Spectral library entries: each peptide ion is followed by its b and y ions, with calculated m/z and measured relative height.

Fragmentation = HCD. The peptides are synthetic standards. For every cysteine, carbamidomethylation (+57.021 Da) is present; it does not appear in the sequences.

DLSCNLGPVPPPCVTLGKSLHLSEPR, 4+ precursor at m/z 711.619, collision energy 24
-----
[175.119, 1] y1
[229.118, 2] b2
[272.172, 6] y2
[316.150, 1] b3
[369.698, 1] y6(2+)
[446.589, 1] y12(3+)
[469.756, 1] y8(2+)
[476.181, 1] b4
[488.246, 1] y4
[562.315, 1] y10(2+)
[565.307, 2] y15(3+)
[590.224, 2] b5
[597.658, 6] y16(3+)
[601.330, 1] y5
[618.857, 1] y11(2+)
[630.008, 100] y17(3+)
[663.031, 1] y18(3+)
[669.380, 1] y12(2+)
[695.382, 4] y19(3+)
[703.308, 9] b6
[714.389, 13] y20(3+)
[718.915, 1] y13(2+)
[738.389, 1] y6
[752.084, 2] y21(3+)
[760.329, 5] b7
[790.098, 1] y22(3+)
[798.930, 1] y14(2+)
[843.442, 1] y23(3+)
[847.456, 8] y15(2+)
[872.453, 1] y24(3+)
[895.983, 14] y16(2+)
[944.509, 30] y17(2+)
[953.482, 1] b18(2+)
[956.451, 4] b9
[994.043, 1] y18(2+)
[1042.570, 2] y19(2+)
[1053.503, 1] b10
[1071.080, 1] y20(2+)
-----

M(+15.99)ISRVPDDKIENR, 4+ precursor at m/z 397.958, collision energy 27
-----
[175.119, 8] y1
[252.634, 7] b4(2+)
[261.127, 2] b2
[266.148, 13] y4(2+)
[289.162, 36] y2
[329.502, 20] y8(3+)
[330.195, 21] y5(2+)
[387.709, 90] y6(2+)
[391.210, 1] b10(3+)
[414.558, 4] y10(3+)
[418.204, 100] y3
[434.224, 8] b11(3+)
[443.569, 92] y11(3+)
[445.222, 23] y7(2+)
[465.721, 1] b8(2+)
[472.238, 1] b12(3+)
[481.263, 26] y12(3+)
[493.749, 62] y8(2+)
[504.260, 7] b4
[531.289, 71] y4
[543.283, 3] y9(2+)
[603.328, 3] b5
[659.383, 6] y5
[664.849, 3] y11(2+)
[721.392, 1] y12(2+)
[774.410, 6] y6
[889.437, 5] y7
[930.435, 1] b8
-----

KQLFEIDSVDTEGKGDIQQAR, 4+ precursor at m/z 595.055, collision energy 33
-----
[175.119, 42] y1
[246.156, 11] y2
[257.161, 7] b2
[323.682, 4] b5(2+)
[365.696, 1] y6(2+)
[370.245, 22] b3
[374.215, 19] y3
[380.224, 1] b6(2+)
[437.737, 3] b7(2+)
[458.254, 12] y8(2+)
[481.253, 5] b8(2+)
[486.765, 37] y9(2+)
[502.273, 24] y4
[517.313, 17] b4
[551.286, 19] y10(2+)
[601.810, 44] y11(2+)
[615.357, 22] y5
[646.356, 51] b5
[659.323, 100] y12(2+)
[708.857, 13] y13(2+)
[711.355, 2] b19(3+)
[730.384, 12] y6
[750.373, 2] y20(3+)
[752.374, 18] y14(2+)
[759.440, 13] b6
[787.406, 53] y7
[809.887, 19] y15(2+)
[874.467, 11] b7
[915.501, 7] y8
[961.499, 11] b8
[972.522, 15] y9
[1101.565, 5] y10
-----

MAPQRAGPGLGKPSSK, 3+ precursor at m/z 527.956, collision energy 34
-----
[147.113, 5] y1
[203.085, 12] b2
[234.145, 2] y2
[300.138, 1] b3
[302.177, 1] y6(2+)
[321.177, 1] y3
[358.719, 1] y7(2+)
[405.208, 1] b8(2+)
[418.230, 21] y4
[435.756, 3] y9(2+)
[518.771, 1] b11(2+)
[546.325, 2] y5
[577.836, 4] y12(2+)
[603.346, 9] y6
[641.865, 9] y13(2+)
[690.391, 100] y14(2+)
[712.356, 1] b7
[716.430, 1] y7
[725.910, 16] y15(2+)
[773.452, 4] y8
[870.504, 2] y9
[927.526, 1] y10
-----